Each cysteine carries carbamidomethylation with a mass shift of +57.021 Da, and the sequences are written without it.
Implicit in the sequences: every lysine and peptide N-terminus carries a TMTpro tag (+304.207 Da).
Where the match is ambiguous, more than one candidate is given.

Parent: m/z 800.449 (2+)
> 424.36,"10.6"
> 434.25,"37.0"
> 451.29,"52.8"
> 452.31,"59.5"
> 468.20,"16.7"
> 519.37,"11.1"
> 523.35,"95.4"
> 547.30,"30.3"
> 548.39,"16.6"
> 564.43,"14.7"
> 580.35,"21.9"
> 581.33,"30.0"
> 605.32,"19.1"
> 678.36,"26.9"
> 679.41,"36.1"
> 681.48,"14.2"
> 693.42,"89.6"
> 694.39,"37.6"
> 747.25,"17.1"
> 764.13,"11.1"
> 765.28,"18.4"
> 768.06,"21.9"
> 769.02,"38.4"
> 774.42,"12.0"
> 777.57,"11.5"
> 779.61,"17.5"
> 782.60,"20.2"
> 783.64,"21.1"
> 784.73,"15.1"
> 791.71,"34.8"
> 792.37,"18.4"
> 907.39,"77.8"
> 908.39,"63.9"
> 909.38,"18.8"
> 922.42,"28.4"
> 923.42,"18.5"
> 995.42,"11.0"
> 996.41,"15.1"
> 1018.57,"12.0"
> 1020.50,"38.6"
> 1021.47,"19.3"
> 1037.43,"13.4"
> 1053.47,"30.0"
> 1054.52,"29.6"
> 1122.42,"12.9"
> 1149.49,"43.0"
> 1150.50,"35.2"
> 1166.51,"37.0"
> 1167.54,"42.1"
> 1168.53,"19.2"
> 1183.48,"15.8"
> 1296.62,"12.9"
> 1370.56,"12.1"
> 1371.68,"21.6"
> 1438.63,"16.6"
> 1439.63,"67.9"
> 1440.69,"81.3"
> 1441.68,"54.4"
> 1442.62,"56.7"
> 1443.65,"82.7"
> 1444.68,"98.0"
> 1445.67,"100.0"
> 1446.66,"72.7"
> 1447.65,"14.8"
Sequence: EIMNDLEK (99%)
PTMs: only the fixed ones
Molecular formula: C57[13C]14H120N12[15N]4O22S
Monoisotopic mass: 1598.8835 Da
Share of listed intensity explained: 33%
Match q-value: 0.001
From protein: DNA mismatch repair protein Msh2 (MSH2, P43246)
Location: 483-490
Stretches of unproven order: none
Peak labels: [(451.29, "y1"), (580.35, "y2"), (693.42, "y3"), (922.42, "y5"), (1053.47, "y6"), (1166.51, "y7"), (434.25, "b1"), (547.30, "b2"), (678.36, "b3"), (792.37, "b4"), (907.39, "b5"), (1020.50, "b6"), (1149.49, "b7"), (774.42, "b4-H2O"), (519.37, "a2"), (791.71, "prec-H2O²⁺"), (694.39, "y3 isotope"), (923.42, "y5 isotope"), (1021.47, "b6 isotope"), (1150.50, "b7 isotope")]

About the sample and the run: The material is from Homo sapiens. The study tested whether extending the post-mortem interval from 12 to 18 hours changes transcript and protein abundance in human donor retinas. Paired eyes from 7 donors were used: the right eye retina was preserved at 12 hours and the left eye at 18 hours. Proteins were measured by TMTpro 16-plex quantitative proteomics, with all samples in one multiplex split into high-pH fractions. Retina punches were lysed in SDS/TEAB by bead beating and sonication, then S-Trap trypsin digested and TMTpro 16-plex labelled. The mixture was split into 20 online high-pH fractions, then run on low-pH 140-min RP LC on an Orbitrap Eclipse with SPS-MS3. Sample conditions: material: retina (macular punch inferior to fovea); mixed in multiplex: post-mortem interval 12 h and 18 h, 7 donors; fraction: high pH fraction 22% acetonitrile. The digest was prepared with trypsin. Which instrument and fragmentation? Orbitrap Eclipse and CID. Fragment masses are of low resolution, good to about 0.5 m/z.